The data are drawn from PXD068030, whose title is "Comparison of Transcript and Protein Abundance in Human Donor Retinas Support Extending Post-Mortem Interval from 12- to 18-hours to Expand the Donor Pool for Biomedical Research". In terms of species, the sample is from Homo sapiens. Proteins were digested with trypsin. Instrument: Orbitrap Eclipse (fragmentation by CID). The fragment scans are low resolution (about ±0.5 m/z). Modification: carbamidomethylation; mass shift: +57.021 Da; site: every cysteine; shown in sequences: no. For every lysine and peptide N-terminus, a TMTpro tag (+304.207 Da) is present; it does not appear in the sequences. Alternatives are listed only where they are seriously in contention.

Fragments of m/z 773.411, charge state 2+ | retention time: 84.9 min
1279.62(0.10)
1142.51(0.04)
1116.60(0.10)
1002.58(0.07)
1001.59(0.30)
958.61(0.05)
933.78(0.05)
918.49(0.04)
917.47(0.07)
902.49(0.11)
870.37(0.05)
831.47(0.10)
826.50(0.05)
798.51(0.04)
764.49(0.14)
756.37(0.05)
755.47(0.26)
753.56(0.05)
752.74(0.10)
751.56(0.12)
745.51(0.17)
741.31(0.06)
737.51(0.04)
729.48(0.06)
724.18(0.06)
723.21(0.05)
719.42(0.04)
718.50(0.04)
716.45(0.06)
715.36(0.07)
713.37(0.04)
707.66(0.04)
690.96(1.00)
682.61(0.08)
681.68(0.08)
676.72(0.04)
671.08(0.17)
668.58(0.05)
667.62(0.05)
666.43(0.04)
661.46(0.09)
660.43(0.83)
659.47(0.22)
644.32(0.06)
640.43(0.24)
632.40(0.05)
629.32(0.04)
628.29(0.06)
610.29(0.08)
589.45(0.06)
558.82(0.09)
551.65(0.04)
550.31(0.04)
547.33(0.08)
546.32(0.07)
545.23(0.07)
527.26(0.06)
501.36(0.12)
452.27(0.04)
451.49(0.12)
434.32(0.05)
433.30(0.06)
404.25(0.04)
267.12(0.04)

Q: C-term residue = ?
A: F, that is, phenylalanine.

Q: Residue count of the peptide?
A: 12 residues in total.

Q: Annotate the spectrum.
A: 1001.59 = b8 | 764.49 = precursor-H2O^2 | 902.49 = b7 | 1116.60 = b9 | 1279.62 = b10 | 831.47 = b6 | 545.23 = y4 | 1002.58 = b8+i | 715.36 = y6 | 527.26 = y4-H2O | 644.32 = y5 | 1142.51 = y11 | 404.25 = b1 | 267.12 = y2 | 718.50 = b5

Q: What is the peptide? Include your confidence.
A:
1. VAGEGLAVDYTF (99%)

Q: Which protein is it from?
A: AP-3 complex subunit beta-2 (AP3B2, Q13367), residues 866 to 877.

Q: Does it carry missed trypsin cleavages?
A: No site was missed.

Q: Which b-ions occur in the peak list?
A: b1, b5, b6, b7, b8, b9 and b10.